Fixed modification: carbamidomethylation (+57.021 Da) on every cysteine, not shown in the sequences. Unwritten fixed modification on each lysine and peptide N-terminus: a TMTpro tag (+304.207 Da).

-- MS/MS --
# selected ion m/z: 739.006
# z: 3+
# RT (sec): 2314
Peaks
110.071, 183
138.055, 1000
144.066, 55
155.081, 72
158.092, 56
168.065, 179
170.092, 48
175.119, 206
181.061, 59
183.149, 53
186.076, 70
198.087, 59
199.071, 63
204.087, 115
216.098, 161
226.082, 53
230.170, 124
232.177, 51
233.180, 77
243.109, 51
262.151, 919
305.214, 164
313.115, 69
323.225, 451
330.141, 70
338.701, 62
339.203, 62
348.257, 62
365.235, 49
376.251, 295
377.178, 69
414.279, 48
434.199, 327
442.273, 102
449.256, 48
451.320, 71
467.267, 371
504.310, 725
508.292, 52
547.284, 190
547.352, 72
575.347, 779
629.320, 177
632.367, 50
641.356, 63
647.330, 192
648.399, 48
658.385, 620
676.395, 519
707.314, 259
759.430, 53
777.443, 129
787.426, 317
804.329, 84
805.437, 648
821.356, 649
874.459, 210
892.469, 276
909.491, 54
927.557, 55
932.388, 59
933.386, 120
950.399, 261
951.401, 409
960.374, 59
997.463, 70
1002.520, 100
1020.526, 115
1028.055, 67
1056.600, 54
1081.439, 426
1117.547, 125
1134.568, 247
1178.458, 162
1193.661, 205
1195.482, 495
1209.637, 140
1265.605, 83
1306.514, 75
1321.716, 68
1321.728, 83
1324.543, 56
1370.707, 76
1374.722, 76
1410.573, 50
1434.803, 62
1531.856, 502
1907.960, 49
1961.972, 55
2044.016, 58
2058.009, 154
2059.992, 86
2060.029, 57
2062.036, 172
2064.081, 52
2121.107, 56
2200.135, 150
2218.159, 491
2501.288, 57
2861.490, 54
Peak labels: y1 175.119, y2 262.151, y3 377.178, y4 434.199, y5 547.284, y6 707.314, y7 821.356, y8 950.399, y9 1081.439, y10 1195.482, y12 1410.573, b1 376.251, b2 504.310, b3 575.347, b4 676.395, b5 805.437, b6 892.469, b7 1020.526, b8 1134.568, b9 1265.605, y1-17 158.092, y7-17 804.329, y8-18 932.388, y10-17 1178.458, y11-17 1306.514, b4-18 658.385, b5-18 787.426, b6-18 874.459, b7-18 1002.520, b8-17 1117.547, a1 348.257, a3 547.352, a4 648.399, a5 777.443, internal-SQ-18 198.087, internal-SQ 216.098, internal-QN 243.109, internal-SQN 330.141, intact tag 305.214
Match: AQATESQNMENCLGDSR, probability 99%
Modifications: only the fixed ones
Chemical formula: C80[13C]7H144N26[15N]2O35S2
Explained intensity: 57%
Measured neutral mass: 2213.996 Da
Order not fixed by the main ion series: none

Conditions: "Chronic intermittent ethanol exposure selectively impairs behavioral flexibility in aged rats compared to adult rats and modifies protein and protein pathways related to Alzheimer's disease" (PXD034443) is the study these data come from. Sample: Rattus norvegicus. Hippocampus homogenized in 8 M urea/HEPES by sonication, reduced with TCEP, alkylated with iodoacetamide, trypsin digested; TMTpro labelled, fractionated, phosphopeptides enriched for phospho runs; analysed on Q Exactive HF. Cleavage enzyme: trypsin. Instrument used: Q Exactive HF.